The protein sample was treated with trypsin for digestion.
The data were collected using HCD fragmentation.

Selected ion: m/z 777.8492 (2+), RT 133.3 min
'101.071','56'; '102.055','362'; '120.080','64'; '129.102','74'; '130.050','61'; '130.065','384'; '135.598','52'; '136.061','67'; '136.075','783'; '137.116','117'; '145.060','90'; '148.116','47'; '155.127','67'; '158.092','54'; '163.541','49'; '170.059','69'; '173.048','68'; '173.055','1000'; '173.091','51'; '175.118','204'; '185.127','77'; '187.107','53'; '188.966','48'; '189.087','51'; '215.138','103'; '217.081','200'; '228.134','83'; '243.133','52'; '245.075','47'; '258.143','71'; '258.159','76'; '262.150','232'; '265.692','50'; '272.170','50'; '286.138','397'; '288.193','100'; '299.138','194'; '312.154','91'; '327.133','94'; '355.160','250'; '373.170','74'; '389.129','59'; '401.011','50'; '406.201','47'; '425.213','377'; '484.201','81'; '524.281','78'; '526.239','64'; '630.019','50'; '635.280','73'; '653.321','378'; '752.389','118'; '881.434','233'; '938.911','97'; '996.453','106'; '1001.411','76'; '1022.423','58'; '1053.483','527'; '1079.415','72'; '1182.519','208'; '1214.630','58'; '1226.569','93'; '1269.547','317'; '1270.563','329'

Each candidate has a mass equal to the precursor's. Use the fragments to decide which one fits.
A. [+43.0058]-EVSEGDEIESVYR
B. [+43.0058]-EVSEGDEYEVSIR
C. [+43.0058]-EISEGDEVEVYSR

Choice C ([+43.0058]-EISEGDEVEVYSR). b and y ions with a match: 4 for A, 2 for B and 15 for C.

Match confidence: 99%
Peak labels:
y1 175.118
y2 262.150
y3 425.213
y4 524.281
y5 653.321
y6 752.389
y7 881.434
y8 996.453
y9 1053.483
y10 1182.519
y11 1269.547
y11++ 635.280
b1 173.055
b2 286.138
b3 373.170
y1-NH3 158.092
b3-H2O 355.160
b4-H2O 484.201
a1 145.060
a2 258.143
internal SE-CO 189.087
internal SE 217.081
internal DE 245.075
internal SEGD 389.129
Imm-E 102.055
Imm-Y 136.075